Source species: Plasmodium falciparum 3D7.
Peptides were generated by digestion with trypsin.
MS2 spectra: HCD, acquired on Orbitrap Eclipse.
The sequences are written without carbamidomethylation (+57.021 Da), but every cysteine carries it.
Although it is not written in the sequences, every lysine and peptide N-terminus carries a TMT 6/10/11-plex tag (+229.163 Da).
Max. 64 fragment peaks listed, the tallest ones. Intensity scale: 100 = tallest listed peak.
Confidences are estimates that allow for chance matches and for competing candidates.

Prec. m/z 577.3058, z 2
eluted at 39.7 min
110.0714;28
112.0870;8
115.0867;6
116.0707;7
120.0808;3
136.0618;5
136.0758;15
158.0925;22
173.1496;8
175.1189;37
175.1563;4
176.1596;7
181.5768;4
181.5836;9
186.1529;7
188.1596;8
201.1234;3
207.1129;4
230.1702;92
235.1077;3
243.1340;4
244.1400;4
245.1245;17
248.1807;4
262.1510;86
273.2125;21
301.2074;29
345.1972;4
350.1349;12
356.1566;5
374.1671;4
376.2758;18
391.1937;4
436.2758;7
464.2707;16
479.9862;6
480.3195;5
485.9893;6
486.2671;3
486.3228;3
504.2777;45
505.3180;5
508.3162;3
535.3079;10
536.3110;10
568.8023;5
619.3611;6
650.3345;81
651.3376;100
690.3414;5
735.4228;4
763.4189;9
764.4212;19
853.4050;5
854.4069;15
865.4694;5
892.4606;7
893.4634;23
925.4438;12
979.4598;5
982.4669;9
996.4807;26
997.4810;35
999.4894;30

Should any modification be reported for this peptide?
No, none to report.

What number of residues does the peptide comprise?
Number of residues: 8.

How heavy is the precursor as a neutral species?
It comes to 1152.597 Da, via (m/z − 1.00728) × 2.

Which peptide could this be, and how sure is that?
AYADIESR
Chance of being right: 0.99

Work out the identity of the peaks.
112.0870 is imm(R-NH3) | 136.0758 is imm(Y) | 158.0925 is y1-NH3 | 175.1189 is y1 | 207.1129 is internal-YA-CO | 230.1702 is whole tag | 235.1077 is internal-YA | 243.1340 is internal-IE | 244.1400 is y2-H2O | 245.1245 is y2-NH3 | 262.1510 is y2 | 273.2125 is a1 | 301.2074 is b1 | 350.1349 is internal-YAD | 374.1671 is y3-NH3 | 391.1937 is y3 | 436.2758 is a2 | 464.2707 is b2 | 486.2671 is y4-H2O | 504.2777 is y4 | 535.3079 is b3 | 650.3345 is b4 | 690.3414 is y6 | 735.4228 is a5 | 763.4189 is b5 | 853.4050 is y7 | 892.4606 is b6